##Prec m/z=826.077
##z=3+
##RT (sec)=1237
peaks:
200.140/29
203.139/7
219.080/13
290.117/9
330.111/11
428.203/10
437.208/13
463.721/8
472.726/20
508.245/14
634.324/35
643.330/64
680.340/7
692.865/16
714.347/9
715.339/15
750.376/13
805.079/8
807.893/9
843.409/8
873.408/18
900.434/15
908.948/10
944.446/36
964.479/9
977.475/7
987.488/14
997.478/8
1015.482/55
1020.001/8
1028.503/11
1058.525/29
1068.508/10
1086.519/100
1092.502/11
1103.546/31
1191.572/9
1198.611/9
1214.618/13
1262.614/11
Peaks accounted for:
- b11, 1086.519
- b13++, 643.330
- b10, 1015.482
- b9, 944.446
- b13-H2O++, 634.324
- internal-AK, 200.140
- a11, 1058.525
- b9++, 472.726
- b8, 873.408
- b14++, 692.865
- b18++, 900.434
- b6, 715.339
- b10++, 508.245
- a10, 987.488
- b15++, 750.376
- internal-M(+15.99)A, 219.080
- b8++, 437.208
- b12, 1214.618
- b20++, 1028.503
- y10, 1092.502
- y12, 1262.614
- b11-H2O, 1068.508
- b8-H2O++, 428.203
- y11, 1191.572
- b16++, 807.893
- internal-M(+15.99)AA, 290.117
- y12-CH4SO, 1198.611
- b19++, 964.479
- b20-NH3++, 1020.001
- b9-H2O++, 463.721
- b10-H2O, 997.478
- b17++, 843.409
- y9, 977.475
- y2, 203.139
Putative peptide: ETARQESAAAAKAVDDANKQM(+15.99)AAL, probability 99%
Chemical formula: C100H170N32O39S; Intensity explained: 90%; Cleavages seen: 15 of 23; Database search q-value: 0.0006; Protein's organism: Nitrospira moscoviensis; Neutral mass: 2475.209 Da; Order taken from the database: E1-E6, S7-A8, M21-A22, A23-L24

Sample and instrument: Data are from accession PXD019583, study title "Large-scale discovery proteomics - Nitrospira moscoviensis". In terms of species, the sample is from Nitrospira moscoviensis. The sample: strain: M-1; genome: NZ_CP011801.1; material: cells; medium: NOB mineral salts medium with nitrite; setting: membrane bioreactor, steady state; extract: membrane protein fraction (DDM solubilised). The peptides result from digestion with chymotrypsin. Instrument | Q Exactive.